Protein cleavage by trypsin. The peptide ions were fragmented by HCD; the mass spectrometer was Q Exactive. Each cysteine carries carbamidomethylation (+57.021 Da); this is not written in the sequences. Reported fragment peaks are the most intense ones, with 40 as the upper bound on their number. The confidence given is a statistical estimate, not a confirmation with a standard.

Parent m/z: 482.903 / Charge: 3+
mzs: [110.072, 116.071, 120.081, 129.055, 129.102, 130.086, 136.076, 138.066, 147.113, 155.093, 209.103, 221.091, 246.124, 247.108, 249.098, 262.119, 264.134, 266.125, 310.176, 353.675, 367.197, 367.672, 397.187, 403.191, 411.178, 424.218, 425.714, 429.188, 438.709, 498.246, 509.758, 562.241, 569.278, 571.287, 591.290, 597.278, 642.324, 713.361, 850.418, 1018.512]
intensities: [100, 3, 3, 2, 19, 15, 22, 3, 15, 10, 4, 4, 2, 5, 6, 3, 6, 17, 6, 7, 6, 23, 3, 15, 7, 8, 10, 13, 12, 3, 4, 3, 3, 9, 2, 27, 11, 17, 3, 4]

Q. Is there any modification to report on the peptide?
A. No, none to report.

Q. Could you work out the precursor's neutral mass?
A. 1445.687 Da. Working: subtract the proton mass 1.00728 from the m/z, then multiply by 3.

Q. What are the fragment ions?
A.
147.113 → y1+
310.176 → y2+
367.197 → y3+
424.218 → y4+
571.287 → y5+
642.324 → y6+
713.361 → y7+
850.418 → y8+
425.714 → y8++
1018.512 → y10+
509.758 → y10++
591.290 → y11++
266.125 → b2+
429.188 → b3+
597.278 → b5+
367.672 → b6++
403.191 → b7++
438.709 → b8++
129.102 → y1-H2O+
130.086 → y1-NH3+
249.098 → b2-NH3+
411.178 → b3-H2O+
209.103 → internal AH
221.091 → internal GY
262.119 → internal FGG
110.072 → Imm-H
120.081 → Imm-F
136.076 → Imm-Y

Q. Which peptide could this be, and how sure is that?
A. HQYPAHAAFGGYK
Confidence: 99%